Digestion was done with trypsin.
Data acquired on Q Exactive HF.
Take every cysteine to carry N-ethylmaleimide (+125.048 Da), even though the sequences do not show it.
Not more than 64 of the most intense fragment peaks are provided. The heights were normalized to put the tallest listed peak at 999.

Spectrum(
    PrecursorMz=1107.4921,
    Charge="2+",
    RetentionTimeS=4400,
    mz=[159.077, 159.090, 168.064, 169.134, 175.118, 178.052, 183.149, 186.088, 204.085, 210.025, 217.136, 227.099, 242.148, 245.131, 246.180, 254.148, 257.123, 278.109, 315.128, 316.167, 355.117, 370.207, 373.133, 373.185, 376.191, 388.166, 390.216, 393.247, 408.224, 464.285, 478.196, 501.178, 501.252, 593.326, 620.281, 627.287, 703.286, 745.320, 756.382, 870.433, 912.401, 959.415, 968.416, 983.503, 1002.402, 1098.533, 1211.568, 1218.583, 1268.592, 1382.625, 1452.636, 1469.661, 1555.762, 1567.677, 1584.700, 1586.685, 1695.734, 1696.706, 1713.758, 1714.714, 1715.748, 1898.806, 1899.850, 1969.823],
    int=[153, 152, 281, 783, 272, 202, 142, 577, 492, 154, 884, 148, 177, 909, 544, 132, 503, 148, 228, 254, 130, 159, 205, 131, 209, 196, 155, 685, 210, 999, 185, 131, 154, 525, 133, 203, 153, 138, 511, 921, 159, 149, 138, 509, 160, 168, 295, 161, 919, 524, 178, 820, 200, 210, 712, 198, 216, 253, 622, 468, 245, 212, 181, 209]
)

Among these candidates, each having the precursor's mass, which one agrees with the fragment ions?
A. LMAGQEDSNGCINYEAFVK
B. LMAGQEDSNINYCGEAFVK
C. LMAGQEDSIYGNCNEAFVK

The answer is A. Series b and y, matched ions: 20 for A, 16 for B and 15 for C.

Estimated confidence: firm
Marked peaks: {"186.088": "int(GQ)", "217.136": "a2", "245.131": "b2", "246.180": "y2", "257.123": "int(AGQ)", "315.128": "int(GQE)", "316.167": "b3", "373.133": "int(QED)", "373.185": "b4", "388.166": "int(MAGQ)", "393.247": "y3", "464.285": "y4", "501.252": "b5", "593.326": "y5", "745.320": "b7", "756.382": "y6", "870.433": "y7", "912.401": "y15-H2O(2+)", "983.503": "y8", "1211.568": "y9", "1268.592": "y10", "1382.625": "y11", "1452.636": "y12-NH3", "1469.661": "y12", "1567.677": "y13-NH3", "1584.700": "y13", "1695.734": "y14-H2O", "1696.706": "y14-NH3", "1713.758": "y14", "1898.806": "y16", "1969.823": "y17"}